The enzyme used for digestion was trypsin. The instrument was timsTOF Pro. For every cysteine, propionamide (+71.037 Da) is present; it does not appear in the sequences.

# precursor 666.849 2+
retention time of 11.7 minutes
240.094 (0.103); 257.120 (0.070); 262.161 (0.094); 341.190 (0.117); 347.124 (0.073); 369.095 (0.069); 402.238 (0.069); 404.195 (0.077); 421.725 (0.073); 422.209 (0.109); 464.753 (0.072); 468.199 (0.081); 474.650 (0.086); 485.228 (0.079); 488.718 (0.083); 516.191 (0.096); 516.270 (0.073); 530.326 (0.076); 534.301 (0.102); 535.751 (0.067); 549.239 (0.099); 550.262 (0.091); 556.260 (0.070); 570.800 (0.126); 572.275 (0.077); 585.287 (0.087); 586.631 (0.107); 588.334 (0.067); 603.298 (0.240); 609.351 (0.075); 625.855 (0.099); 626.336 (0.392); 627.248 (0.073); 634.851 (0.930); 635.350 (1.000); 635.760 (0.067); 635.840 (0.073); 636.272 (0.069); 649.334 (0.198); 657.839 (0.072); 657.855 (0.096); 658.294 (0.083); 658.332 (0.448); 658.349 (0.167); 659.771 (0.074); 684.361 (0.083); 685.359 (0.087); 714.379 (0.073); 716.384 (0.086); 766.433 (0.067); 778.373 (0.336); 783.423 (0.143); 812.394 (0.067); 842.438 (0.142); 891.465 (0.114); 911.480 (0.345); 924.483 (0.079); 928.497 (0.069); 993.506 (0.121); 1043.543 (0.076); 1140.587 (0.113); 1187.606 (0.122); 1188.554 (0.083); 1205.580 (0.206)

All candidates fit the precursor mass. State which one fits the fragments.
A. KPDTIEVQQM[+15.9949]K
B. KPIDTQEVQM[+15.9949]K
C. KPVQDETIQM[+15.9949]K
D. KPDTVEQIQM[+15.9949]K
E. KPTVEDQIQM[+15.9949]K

(A)
Ion types: b and y; matched: 8 for A, 3 for B, 2 for C, 3 for D and 3 for E.

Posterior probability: 0.99
Peak assignments: 404.195 is y_3-18, 422.209 is y_3, 550.262 is y_4, 556.260 is internal PDTIE, 585.287 is b_10-17^2, 649.334 is y_5, 657.839 is precursor-18^2, 658.332 is precursor-17^2, 684.361 is b_6, 714.379 is y_6-64, 778.373 is y_6, 783.423 is b_7, 891.465 is y_7, 911.480 is b_8, 1140.587 is y_10-64